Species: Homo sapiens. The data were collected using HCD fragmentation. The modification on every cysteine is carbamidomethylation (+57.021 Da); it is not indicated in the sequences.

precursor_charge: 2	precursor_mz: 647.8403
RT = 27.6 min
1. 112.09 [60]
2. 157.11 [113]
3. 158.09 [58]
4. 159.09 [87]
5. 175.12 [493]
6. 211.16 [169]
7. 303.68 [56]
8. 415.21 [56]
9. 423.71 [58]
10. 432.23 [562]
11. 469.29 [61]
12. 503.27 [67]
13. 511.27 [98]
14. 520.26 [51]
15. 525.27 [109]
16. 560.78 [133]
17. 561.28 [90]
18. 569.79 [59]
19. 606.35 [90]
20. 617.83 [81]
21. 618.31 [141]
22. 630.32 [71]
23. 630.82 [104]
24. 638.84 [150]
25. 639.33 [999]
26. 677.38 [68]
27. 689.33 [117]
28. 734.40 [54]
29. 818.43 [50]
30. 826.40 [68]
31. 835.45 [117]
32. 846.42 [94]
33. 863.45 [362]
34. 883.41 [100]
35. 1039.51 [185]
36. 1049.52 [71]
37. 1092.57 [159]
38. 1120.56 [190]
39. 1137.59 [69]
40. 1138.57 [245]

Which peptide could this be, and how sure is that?
1. RVGVGHAGEWAR (99%)

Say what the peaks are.
mz,ion
112.09,imm. R-17
157.11,y(1)-18
158.09,y(1)-17
159.09,imm. W
175.12,y(1)
303.68,b(6)^2
415.21,y(3)-17
423.71,b(9)-17^2
432.23,y(3)
469.29,b(5)
520.26,y(10)^2
525.27,b(10)^2
560.78,b(11)^2
561.28,y(4)
569.79,y(11)^2
606.35,b(6)
638.84,prec-18^2
639.33,prec-17^2
677.38,b(7)
689.33,y(6)
734.40,b(8)
826.40,y(7)
835.45,a(9)
846.42,b(9)-17
863.45,b(9)
883.41,y(8)
1039.51,y(10)
1049.52,b(10)
1092.57,a(11)
1120.56,b(11)
1138.57,y(11)

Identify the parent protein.
DNA-3-methyladenine glycosylase (MPG, P29372), residues 261 to 272.

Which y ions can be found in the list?
y1, y3, y4, y6, y7, y8, y10 and y11.

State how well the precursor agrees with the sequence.
The error is -2.3 ppm relative to the theoretical m/z of 647.8418.

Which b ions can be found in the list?
b5, b6, b7, b8, b9, b10 and b11.